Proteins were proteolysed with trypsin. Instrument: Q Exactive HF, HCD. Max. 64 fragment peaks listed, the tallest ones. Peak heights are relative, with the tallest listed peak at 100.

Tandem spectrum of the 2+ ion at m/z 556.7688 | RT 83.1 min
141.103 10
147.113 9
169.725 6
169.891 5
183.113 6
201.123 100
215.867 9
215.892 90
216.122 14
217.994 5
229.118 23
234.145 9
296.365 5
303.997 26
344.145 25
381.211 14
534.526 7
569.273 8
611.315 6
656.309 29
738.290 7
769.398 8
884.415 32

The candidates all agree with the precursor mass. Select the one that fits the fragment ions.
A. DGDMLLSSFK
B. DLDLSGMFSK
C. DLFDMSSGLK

Candidate B.

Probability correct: 99%
Annotated peaks:
ion	m/z
y1	147.113
a2	201.123
b2	229.118
y2	234.145
b3	344.145
y3	381.211
y5	569.273
y6	656.309
y7	769.398
y8	884.415